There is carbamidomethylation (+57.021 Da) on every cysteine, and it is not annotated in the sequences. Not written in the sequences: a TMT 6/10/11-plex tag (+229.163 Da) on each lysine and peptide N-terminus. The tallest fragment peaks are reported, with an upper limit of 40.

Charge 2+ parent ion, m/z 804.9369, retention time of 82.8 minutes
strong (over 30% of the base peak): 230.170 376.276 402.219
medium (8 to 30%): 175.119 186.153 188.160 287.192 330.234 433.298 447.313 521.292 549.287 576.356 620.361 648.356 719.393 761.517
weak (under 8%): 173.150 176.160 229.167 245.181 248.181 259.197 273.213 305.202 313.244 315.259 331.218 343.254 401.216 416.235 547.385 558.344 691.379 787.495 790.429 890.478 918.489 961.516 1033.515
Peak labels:
376.276,y1 +K
447.313,y2 +A
576.356,y3 +E
691.379,y4 +D
890.478,y6 +AQ
961.516,y7 +A
287.192,b1 +G
402.219,b2 +D
549.287,b3 +F
648.356,b4 +V
719.393,b5 +A
790.429,b6 +A
918.489,b7 +Q
1033.515,b8 +D
558.344,y3-H2O
401.216,y5-H2O 2+
259.197,a1
521.292,a3
620.361,a4
230.170,whole tag
Putative peptide: GDFVAAQDEAK - 99%
Modifications: only the fixed ones
Chemical formula: C65[13C]8H115N15[15N]2O23
Theoretical neutral mass: 1607.8561 Da
Precursor error: +2.0 ppm
Observed mass: 1607.859 Da

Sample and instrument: The sample was obtained from Emiliania huxleyi. Protease for the digest: trypsin. Instrument = Q Exactive HF; fragmentation = HCD.